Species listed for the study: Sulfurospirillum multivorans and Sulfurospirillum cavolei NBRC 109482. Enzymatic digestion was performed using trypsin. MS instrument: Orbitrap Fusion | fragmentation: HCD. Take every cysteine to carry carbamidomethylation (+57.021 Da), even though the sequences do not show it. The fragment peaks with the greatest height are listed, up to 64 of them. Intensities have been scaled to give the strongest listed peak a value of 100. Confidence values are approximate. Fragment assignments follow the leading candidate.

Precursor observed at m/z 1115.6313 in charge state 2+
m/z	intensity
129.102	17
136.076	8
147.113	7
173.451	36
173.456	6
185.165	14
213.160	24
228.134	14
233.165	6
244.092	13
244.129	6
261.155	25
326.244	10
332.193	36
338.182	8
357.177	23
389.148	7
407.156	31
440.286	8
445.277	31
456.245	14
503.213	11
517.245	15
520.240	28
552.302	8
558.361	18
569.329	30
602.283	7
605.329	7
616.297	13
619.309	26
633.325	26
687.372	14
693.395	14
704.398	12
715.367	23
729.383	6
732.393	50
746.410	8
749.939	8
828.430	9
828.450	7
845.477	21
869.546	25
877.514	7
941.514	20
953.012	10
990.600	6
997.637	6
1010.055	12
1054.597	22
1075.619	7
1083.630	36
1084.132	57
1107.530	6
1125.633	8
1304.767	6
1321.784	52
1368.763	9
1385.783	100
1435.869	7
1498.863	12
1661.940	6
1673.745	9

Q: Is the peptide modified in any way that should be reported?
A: Yes. To report: oxidation on M11.

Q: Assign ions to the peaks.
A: y1 +K 147.113 | y2 +N 261.155 | y3 +A 332.193 | y4 +I 445.277 | y5 +I 558.361 | y8 +PTI 869.546 | y9 +K 997.637 | y13 1385.783 | y13++ 693.395 | y14 +L 1498.863 | y14++ 749.939 | y15 +Y 1661.940 | y17++ +NE 953.012 | b2 +LV 213.160 | b3 +I 326.244 | b4 +N 440.286 | b5 +E 569.329 | b6 +Y 732.393 | b7 +L 845.477 | y1-H2O 129.102 | y2-NH3 244.129 | y13-CH4SO 1321.784 | y13-NH3 1368.763 | b5-NH3 552.302 | b6-NH3 715.367 | b7-NH3 828.450 | a2 185.165 | a6 704.398 | p-CH4SO++ 1083.630 | int(IN) 228.134 | int(NE) 244.092 | int(INE) 357.177 | int(PSGM(ox)) 389.148 | int(NEY) 407.156 | int(VINE) 456.245 | int(PSGM(ox)K) 517.245 | int(INEY) 520.240 | imm(Y) 136.076 | p-CH4SO++ isotope 1084.132

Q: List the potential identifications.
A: LVINEYLPSGM(ox)KPTIIIANK
P(correct): 99%

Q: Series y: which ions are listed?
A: y1, y2, y3, y4, y5, y8, y9, y13, y14, y15 and y17.